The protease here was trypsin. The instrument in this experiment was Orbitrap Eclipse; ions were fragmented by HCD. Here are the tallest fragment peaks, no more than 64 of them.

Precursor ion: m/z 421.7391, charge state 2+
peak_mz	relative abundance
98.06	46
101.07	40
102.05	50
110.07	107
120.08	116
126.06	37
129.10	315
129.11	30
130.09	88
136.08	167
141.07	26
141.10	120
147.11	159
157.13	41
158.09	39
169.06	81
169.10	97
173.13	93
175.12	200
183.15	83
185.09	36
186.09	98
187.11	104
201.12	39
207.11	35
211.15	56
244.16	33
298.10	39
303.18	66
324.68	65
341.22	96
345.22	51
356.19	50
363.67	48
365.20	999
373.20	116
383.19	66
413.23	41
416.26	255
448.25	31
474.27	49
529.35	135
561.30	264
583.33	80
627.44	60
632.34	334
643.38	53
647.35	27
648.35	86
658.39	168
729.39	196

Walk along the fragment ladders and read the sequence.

Precursor m/z 421.7391 at 2+ works out to 841.464 Da neutral mass.

y ions in order from the C-terminus, measured from water plus a proton (19.018):
y1 175.12: +156.10 = R
y3 345.22: +170.10 = possibly A + V, or G + L/I
y4 474.27: +129.05 = E
y5 561.30: +87.03 = S
y6 632.34: +71.04 = A
y7 729.39: +97.05 = P
Subtracting the last y ion from MH+: 113.08 = L/I

Partial sequence: LPASE[170.10]R. Mass does not tell L from I, so L stands for either.

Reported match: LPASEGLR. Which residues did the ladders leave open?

170.10 = GL (calculated 170.106)
The peptide's calculated mass is 841.466 Da.

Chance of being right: 99%
Ion assignments: {"y7 2+": 365.20, "y6": 632.34, "y5": 561.30, "y1": 175.12, "y7": 729.39, "internal PA-CO": 141.10, "internal PA": 169.10, "a2": 183.15, "b2": 211.15, "y3": 345.22, "imm E": 102.05, "y7-H2O 2+": 356.19, "y4": 474.27, "parent-NH3 2+": 413.23, "y1-NH3": 158.09, "imm R": 129.11}